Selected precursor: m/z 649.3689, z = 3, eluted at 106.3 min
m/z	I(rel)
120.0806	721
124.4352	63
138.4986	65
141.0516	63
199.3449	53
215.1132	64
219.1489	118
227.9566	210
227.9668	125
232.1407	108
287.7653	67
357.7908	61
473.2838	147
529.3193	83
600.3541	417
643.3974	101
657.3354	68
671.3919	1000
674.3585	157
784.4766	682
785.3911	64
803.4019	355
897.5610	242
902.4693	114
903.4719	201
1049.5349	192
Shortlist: {"[TMT6plex]-GLEAALIFVENSGLAGR": 0.99}
Modified residues: a TMT 6/10/11-plex tag on the N-terminus
Monoisotopic mass: 1945.0836 Da
Matched intensity: 81%
Residues whose order the peaks leave open: G1-E3, N11-S12, G13-A15, G16-R17
Marked peaks:
m/z 120.0806: immonium F
m/z 215.1132: y2-NH3
m/z 232.1407: y2
m/z 473.2838: y5
m/z 529.3193: b3
m/z 600.3541: b4
m/z 643.3974: a5
m/z 657.3354: y7-NH3
m/z 671.3919: b5
m/z 674.3585: y7
m/z 784.4766: b6
m/z 785.3911: y8-H2O
m/z 803.4019: y8
m/z 897.5610: b7
m/z 902.4693: y9
m/z 1049.5349: y10

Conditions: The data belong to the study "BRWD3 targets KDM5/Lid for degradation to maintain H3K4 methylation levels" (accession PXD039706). The sample originates from Drosophila melanogaster. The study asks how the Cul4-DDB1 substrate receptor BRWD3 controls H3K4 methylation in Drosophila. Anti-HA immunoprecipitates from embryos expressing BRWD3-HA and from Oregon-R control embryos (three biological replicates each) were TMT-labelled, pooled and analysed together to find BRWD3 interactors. Proteolysis: trypsin. Instrument: Orbitrap Fusion (fragmentation by HCD).